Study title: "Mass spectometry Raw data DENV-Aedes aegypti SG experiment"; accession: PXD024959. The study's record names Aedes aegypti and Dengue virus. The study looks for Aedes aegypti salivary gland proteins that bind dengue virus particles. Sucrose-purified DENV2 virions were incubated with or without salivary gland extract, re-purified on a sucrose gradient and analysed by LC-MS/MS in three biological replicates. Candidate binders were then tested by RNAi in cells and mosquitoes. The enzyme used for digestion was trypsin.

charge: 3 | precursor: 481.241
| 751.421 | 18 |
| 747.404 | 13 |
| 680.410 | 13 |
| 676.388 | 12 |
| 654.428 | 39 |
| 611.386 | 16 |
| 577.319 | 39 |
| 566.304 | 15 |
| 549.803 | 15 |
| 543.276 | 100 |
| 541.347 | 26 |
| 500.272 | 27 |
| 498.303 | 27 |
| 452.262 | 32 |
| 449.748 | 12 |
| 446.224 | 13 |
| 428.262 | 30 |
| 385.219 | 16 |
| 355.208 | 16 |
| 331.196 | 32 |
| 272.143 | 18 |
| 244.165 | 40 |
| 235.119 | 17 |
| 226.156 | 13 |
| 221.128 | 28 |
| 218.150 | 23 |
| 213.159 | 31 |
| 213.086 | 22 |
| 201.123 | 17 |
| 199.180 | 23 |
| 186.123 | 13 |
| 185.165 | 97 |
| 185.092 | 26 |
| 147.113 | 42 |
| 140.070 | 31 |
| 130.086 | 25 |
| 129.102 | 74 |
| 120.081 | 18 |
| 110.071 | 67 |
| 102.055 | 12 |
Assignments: 110.071 (imm. H), 129.102 (y1-H2O), 130.086 (y1-NH3), 147.113 (y1), 199.180 (a2), 226.156 (y2-H2O), 244.165 (y2), 272.143 (y5²⁺), 331.196 (y3), 385.219 (internal LRD), 446.224 (y4), 498.303 (b4), 543.276 (y5), 611.386 (b5)
Ranked matches:
1. LLRDLC(triox)HPDSPK: 0.85
2. other: 0.15
Elemental formula: C60H100N18O21S
Intensity explained: 44%
Bond coverage: 7 of 11
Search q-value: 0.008